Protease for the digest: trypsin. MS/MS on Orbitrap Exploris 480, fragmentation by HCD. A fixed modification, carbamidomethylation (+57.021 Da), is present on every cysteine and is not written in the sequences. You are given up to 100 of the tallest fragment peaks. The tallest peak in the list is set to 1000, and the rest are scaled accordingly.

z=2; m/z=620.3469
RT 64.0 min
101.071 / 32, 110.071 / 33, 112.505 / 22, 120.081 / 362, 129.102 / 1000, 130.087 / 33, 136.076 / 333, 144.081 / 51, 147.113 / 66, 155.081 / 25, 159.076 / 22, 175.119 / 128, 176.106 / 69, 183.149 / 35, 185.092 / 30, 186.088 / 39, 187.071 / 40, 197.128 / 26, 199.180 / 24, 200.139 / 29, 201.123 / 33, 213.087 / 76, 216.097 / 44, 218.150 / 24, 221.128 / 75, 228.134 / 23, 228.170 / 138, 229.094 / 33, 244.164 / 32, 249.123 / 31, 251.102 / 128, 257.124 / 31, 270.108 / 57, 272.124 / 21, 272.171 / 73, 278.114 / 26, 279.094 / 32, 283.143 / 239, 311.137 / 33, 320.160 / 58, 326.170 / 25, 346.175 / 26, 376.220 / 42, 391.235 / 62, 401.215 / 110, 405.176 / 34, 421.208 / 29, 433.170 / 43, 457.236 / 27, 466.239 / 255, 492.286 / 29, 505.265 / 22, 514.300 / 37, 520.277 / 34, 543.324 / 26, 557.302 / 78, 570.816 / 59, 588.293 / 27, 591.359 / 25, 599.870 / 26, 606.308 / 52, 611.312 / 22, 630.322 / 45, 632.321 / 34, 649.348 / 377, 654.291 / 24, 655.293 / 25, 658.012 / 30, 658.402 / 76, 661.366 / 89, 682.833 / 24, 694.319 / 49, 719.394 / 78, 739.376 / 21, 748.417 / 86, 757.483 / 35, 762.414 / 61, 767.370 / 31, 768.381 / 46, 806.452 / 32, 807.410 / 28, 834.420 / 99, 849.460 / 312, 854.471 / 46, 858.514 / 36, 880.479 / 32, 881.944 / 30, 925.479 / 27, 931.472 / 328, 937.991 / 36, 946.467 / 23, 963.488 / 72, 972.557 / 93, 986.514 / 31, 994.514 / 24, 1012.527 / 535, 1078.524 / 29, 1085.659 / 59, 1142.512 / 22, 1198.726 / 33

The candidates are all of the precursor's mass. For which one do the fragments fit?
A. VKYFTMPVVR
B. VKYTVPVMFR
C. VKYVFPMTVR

The answer is B. Tally of matched b and y ions: 6 for A, 9 for B and 6 for C.

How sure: 0.99
Ion assignments: 175.119 = y1, 649.348 = y5, 748.417 = y6, 849.460 = y7, 1012.527 = y8, 570.816 = y9^2+, 228.170 = b2, 391.235 = b3, 492.286 = b4, 632.321 = y5-NH3, 994.514 = y8-H2O, 120.081 = imm F, 136.076 = imm Y
Further peaks fit a co-eluting peptide: DYNSTFIPER (2+), giving 401.215 = y3, 514.300 = y4, 661.366 = y5, 762.414 = y6, 963.488 = y8